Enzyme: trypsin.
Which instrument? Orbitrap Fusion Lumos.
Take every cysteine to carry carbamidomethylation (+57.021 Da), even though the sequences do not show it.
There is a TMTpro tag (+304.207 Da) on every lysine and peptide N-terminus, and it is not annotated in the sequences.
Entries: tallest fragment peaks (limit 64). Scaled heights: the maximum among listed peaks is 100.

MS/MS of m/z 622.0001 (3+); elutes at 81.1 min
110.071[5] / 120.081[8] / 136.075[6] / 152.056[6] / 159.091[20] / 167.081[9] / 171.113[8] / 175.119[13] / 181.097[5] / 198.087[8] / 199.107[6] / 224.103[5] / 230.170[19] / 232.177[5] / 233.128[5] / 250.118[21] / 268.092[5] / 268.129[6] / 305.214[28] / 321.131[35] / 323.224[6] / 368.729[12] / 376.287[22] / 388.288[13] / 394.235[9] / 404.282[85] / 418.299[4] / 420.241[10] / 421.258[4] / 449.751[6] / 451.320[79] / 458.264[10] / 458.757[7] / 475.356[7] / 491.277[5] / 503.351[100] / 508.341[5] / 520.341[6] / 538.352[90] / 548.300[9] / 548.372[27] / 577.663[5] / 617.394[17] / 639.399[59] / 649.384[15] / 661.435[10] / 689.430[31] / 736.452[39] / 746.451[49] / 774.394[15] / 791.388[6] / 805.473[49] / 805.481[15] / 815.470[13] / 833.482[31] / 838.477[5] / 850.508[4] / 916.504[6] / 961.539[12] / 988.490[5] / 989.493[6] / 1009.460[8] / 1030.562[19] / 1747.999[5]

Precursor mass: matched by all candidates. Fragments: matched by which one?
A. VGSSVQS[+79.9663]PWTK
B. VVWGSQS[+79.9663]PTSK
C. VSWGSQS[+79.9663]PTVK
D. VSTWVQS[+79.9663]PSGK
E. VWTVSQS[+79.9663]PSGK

Option B. Matched b and y ions per candidate: 2 for A, 11 for B, 2 for C, 3 for D and 3 for E.

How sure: 99%
Matched peaks: 159.091 -> Imm-W | 171.113 -> int. PT-CO | 181.097 -> int. PT-H2O | 199.107 -> int. PT | 305.214 -> tag ion | 368.729 -> y4++ | 376.287 -> a1 | 404.282 -> b1 | 451.320 -> y1 | 475.356 -> a2 | 503.351 -> b2 | 520.341 -> y2-H2O | 538.352 -> y2 | 639.399 -> y3 | 661.435 -> a3 | 689.430 -> b3 | 736.452 -> y4 | 746.451 -> b4 | 805.473 -> y5-H3PO4 | 815.470 -> b5-H2O | 833.482 -> b5 | 961.539 -> b6 | 1030.562 -> b7-H3PO4